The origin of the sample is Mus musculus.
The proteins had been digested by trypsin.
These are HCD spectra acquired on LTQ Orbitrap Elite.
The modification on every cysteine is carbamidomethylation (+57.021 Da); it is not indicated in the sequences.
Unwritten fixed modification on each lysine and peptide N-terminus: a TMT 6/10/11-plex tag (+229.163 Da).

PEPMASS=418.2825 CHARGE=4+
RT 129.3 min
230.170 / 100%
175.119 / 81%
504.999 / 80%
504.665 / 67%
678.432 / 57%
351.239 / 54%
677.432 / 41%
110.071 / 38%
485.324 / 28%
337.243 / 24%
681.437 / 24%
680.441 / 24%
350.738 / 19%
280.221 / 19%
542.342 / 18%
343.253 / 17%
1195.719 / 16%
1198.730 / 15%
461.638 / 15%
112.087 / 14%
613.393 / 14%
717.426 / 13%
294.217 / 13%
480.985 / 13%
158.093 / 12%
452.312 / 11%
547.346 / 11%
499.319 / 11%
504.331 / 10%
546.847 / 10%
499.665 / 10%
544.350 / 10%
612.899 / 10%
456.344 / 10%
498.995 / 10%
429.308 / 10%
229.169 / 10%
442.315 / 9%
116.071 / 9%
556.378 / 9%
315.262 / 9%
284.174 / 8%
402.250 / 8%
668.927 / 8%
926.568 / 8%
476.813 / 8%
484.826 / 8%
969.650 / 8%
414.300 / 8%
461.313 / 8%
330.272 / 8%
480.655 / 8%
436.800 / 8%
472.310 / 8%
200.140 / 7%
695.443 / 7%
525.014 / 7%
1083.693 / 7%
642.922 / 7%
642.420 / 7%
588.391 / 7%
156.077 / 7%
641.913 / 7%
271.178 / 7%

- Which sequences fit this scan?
  - KNPLKNLR (very high, 99%)

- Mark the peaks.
  175.119 y(1), 402.250 y(3), 436.800 y(5)^2, 969.650 y(6), 485.324 y(6)^2, 1083.693 y(7), 542.342 y(7)^2, 294.217 b(1)^2, 351.239 b(2)^2, 461.638 b(6)^3, 158.093 y(1)-17, 271.178 y(2)-17, 476.813 y(6)-17^2, 112.087 imm(R-17), 230.170 intact tag

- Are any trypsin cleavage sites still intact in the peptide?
  The count is 2, after K1 and K5.

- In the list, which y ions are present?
  y1, y3, y5, y6 and y7.

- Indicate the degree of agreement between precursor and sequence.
  Expected m/z 418.2816; deviation +2.2 ppm.

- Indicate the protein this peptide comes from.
  Large ribosomal subunit protein uL4 (Rpl4, Q9D8E6), residues 316 to 323.